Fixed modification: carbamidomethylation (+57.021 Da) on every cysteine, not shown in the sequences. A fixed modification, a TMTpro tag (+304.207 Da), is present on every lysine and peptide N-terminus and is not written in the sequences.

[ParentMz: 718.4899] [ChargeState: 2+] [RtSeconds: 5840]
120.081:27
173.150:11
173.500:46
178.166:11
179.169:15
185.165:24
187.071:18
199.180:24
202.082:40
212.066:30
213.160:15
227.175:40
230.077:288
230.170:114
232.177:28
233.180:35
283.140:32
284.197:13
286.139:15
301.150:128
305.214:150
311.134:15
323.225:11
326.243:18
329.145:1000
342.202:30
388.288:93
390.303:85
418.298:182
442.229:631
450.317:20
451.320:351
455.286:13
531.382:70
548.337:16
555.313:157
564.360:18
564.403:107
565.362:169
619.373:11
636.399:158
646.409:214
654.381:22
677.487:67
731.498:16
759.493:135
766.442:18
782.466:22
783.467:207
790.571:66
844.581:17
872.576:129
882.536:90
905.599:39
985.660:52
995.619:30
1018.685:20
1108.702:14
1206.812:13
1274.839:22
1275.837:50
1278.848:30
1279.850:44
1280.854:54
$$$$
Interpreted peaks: 451.32 y1, 564.40 y2, 677.49 y3, 790.57 y4, 905.60 y5, 1018.69 y6, 418.30 b1, 531.38 b2, 646.41 b3, 759.49 b4, 872.58 b5, 985.66 b6, 390.30 a1, 731.50 a4, 844.58 a5, 342.20 int. LDI, 455.29 int. LDIL, 305.21 tag ion
Proposed sequence: LLDILLK
Match probability: 50%
Not ruled out: LIDLLIK, probability 40%
The I/L forms fit the peaks equally well.
Neutral mass: 1434.965 Da

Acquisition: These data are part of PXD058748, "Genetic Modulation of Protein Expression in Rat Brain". The biological material was derived from Rattus norvegicus. Experimental condition: material: whole brain. Digestion: trypsin. Instrument used: Orbitrap Fusion. Fragmentation used: HCD.